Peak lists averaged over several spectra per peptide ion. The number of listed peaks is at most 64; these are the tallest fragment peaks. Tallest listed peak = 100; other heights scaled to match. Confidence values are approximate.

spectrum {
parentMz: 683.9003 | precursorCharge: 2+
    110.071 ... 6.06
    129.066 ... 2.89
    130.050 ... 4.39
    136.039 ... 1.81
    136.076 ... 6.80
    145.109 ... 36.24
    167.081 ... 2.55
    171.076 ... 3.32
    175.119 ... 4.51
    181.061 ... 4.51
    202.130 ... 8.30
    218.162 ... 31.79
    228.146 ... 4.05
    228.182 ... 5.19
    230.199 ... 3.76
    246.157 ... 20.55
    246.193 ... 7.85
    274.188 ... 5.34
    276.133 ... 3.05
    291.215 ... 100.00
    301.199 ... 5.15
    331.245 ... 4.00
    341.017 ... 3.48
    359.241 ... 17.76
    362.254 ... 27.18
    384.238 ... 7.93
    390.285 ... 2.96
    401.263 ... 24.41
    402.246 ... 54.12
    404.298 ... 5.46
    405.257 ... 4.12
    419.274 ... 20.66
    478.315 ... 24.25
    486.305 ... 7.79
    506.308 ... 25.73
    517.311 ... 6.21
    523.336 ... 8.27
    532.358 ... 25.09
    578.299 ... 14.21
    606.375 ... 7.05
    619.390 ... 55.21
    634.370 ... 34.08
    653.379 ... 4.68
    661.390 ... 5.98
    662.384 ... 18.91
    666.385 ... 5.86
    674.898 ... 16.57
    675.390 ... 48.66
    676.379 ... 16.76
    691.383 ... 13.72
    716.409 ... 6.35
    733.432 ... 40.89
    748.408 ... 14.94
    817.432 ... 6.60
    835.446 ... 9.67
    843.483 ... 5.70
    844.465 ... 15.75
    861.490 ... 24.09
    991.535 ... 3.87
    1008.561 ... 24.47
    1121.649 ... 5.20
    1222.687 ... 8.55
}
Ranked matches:
- [iTRAQ4plex]-TIFQNSIQK[iTRAQ4plex]	confident, 99%
PTMs: an iTRAQ 4-plex tag on the N-terminus and an iTRAQ 4-plex tag on K9; Chemical formula: C56[13C]6H103N15[15N]2O17; Explained intensity: 75%; Stretches of unproven order: none
Ion assignments:
145.109 → whole tag
218.162 → a1
246.157 → b1
274.188 → y1-NH3
276.133 → internal FQ
291.215 → y1
331.245 → a2
359.241 → b2
401.263 → y2-H2O
402.246 → y2-NH3
419.274 → y2
478.315 → a3
506.308 → b3
532.358 → y3
606.375 → a4
619.390 → y4
634.370 → b4
674.898 → prec-H2O++
675.390 → prec-NH3++
716.409 → y5-NH3
733.432 → y5
748.408 → b5
817.432 → b6-H2O
835.446 → b6
843.483 → y6-H2O
844.465 → y6-NH3
861.490 → y6
991.535 → y7-NH3
1008.561 → y7
1121.649 → y8

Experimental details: The sample was prepared from Plasmodium falciparum. Fragmentation used: HCD.